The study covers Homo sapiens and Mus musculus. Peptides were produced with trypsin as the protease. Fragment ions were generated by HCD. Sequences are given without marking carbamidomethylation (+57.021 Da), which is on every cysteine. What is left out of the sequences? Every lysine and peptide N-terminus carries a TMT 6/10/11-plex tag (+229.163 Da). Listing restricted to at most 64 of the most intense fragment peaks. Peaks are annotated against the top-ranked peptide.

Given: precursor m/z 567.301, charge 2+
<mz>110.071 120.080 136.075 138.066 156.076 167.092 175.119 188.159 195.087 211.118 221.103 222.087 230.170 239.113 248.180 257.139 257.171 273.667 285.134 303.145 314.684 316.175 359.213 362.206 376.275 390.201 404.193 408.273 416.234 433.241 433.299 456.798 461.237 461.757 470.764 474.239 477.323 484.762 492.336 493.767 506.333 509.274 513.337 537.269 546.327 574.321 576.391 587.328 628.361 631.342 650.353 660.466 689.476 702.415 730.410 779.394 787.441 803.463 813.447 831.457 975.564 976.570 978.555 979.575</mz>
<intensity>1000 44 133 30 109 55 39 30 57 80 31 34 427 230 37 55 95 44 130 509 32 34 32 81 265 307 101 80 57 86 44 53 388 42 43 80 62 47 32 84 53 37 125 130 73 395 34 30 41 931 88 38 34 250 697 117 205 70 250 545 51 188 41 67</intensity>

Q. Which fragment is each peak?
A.
303.145  y2 +HF
404.193  y3 +T
390.201  b1 +C
461.237  b2 +A
574.321  b3 +I
631.342  b4 +G
730.410  b5 +V
831.457  b6 +T
484.762  b7²⁺ +H
285.134  y2-H2O
813.447  b6-H2O
362.206  a1
433.241  a2
546.327  a3
702.415  a5
803.463  a6
211.118  int TH-CO
221.103  int TH-H2O
239.113  int TH
110.071  imm H
120.080  imm F
230.170  whole tag

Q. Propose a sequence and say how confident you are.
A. CAIGVTHF (firm, 99%)

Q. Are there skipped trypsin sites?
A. Missed sites: 0.